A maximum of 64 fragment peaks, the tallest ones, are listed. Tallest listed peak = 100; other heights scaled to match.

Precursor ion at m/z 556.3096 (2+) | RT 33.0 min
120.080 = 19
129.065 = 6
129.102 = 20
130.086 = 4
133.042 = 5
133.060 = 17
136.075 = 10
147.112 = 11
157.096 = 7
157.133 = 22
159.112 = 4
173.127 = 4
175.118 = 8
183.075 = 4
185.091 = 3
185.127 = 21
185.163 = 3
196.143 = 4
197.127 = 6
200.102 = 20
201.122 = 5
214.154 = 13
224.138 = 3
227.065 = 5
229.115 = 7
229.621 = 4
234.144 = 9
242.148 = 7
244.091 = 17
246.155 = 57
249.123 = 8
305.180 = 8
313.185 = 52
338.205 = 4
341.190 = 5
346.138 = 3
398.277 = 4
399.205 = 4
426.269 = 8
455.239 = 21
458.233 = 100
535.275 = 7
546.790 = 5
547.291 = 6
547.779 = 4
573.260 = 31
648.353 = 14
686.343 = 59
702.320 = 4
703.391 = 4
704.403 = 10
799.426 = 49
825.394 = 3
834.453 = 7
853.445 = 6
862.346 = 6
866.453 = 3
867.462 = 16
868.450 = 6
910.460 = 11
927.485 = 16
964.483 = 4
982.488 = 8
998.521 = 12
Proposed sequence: IAQILDPDAR
Posterior probability: 0.99
Mods: none
Formula: C48H82N14O16
Explained intensity: 63%
Bonds covered: 8 of 9
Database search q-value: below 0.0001
Protein: RNA polymerase II subunit A C-terminal domain phosphatase (fcp-1, Q95QG8)
Protein's organism: Caenorhabditis elegans
Precursor neutral mass: 1110.605 Da
Peak annotations:
m/z 458.23: y4
m/z 686.34: y6
m/z 246.16: y2
m/z 313.19: b3
m/z 799.43: y7
m/z 573.26: y5
m/z 157.13: a2
m/z 185.13: b2
m/z 455.24: y8-H2O^2
m/z 200.10: int(AQ)
m/z 927.49: y8
m/z 214.15: int(QI-CO)
m/z 998.52: y9
m/z 910.46: y8-NH3
m/z 426.27: b4
m/z 175.12: y1
m/z 229.12: int(LD)
m/z 242.15: int(QI)
m/z 201.12: int(LD-CO)
m/z 398.28: a4
m/z 866.45: b8

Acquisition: Taxon: Caenorhabditis elegans. The sample: material: embryos; treatment: heat stress (26 °C); extract: GFP-Trap immunoprecipitation. Cleaved with trypsin. Acquisition: HCD on Orbitrap Exploris 480.